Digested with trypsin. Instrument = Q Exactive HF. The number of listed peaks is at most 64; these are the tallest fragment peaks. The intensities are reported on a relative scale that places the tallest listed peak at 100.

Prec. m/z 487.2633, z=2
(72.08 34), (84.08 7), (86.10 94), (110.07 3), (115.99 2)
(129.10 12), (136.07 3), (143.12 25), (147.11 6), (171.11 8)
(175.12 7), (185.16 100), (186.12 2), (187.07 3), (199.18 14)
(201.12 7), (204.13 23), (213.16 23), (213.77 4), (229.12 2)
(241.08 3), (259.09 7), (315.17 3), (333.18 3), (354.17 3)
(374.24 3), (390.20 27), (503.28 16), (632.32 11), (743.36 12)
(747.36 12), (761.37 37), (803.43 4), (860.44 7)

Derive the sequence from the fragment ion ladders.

Precursor neutral mass is 972.512 Da (m/z 487.2633, charge state 2+).

We read the y series from the C-terminus, starting from water plus a proton (19.018):
y1 147.11: +128.09 = K
y2 204.13: +57.02 = G
y3 333.18: +129.05 = E
y4 390.20: +57.02 = G
y5 503.28: +113.08 = L/I
y6 632.32: +129.04 = E
y7 761.37: +129.05 = E
y8 860.44: +99.07 = V
The last y ion falls 113.08 short of MH+, which corresponds to L/I

LVEEIGEGK matches; calculated mass 972.513 Da. Telling L from I takes more than these masses.

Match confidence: high, 99%
Identified fragments:
mz,ion
147.11,y1 +K
204.13,y2 +G
333.18,y3 +E
390.20,y4 +G
503.28,y5 +I
632.32,y6 +E
761.37,y7 +E
860.44,y8 +V
213.16,b2 +LV
129.10,y1-H2O
186.12,y2-H2O
315.17,y3-H2O
743.36,y7-H2O
185.16,a2
143.12,internal-IG-CO
171.11,internal-IG
187.07,internal-GE
201.12,internal-VE-CO
229.12,internal-VE
241.08,internal-EE-H2O
259.09,internal-EE
72.08,V immonium
84.08,K-NH3 immonium
86.10,L/I immonium